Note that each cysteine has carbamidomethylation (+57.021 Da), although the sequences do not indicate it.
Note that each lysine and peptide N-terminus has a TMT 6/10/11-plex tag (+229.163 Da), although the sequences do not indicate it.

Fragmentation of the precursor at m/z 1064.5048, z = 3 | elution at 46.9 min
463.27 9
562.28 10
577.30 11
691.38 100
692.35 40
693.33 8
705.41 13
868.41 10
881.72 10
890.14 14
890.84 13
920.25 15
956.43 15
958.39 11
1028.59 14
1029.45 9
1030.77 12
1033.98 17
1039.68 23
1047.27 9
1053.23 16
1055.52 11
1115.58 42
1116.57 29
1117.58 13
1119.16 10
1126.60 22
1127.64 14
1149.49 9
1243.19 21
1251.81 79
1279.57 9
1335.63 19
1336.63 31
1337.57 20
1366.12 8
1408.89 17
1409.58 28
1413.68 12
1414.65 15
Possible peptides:
- SSSAEPPAVAGTEGGGGGSAGYSCYQNSK [good, 90%]
PTMs: only the fixed ones | Chemical formula: C127[13C]8H209N35[15N]2O50S | Precursor error: +1.5 ppm | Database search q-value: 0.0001 | From protein: Protein FAM216A (FAM216A, Q8WUB2) | Measured neutral mass: 3190.493 Da
Marked peaks: y2 (463.27), y3 (577.30), y4 (705.41), y5 (868.41), y6 (1028.59), y7 (1115.58), y9 (1335.63), y16++ (890.14), b4 (562.28), b5 (691.38), b8 (956.43), b9 (1055.52), b10 (1126.60), b13 (1413.68), b28++ (1408.89), b5 isotope (692.35), y6 isotope (1029.45), y7 isotope (1116.57), b10 isotope (1127.64)

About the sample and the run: Taxon: Homo sapiens. Recorded for this sample: run type: fraction series; strain: Jurkat; material: cells; health: T-cell acute lymphoblastic leukemia cell line; time: 4 hours; tmt channels: vehicle (DMSO) x3, ALV1 1 µM, ALV2 1 µM; fraction: 3. Cleaved with trypsin. For these measurements the instrument was Orbitrap Fusion Lumos and fragmentation was done by CID. MS2 resolution: low (0.5 m/z tolerance).